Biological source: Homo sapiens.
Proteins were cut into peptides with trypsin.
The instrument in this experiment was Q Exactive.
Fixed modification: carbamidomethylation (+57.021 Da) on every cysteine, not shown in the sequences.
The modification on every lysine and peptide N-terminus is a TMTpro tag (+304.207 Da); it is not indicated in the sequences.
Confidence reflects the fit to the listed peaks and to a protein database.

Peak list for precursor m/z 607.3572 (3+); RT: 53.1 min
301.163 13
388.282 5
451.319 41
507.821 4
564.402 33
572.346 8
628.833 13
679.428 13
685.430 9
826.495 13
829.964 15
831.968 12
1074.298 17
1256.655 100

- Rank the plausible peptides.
  #1 RQLYEFDIK - 99%

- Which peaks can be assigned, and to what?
  451.319 y1
564.402 y2
679.428 y3
826.495 y4
1256.655 b7
628.833 b7 2+
572.346 b2-NH3
685.430 b3-NH3

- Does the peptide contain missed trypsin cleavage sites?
  1 skipped, after R1.

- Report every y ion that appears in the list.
  y1, y2, y3 and y4.

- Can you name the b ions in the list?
  b7.

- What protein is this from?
  N-acetylglucosamine-6-sulfatase (GNS, P15586), residues 341 to 349.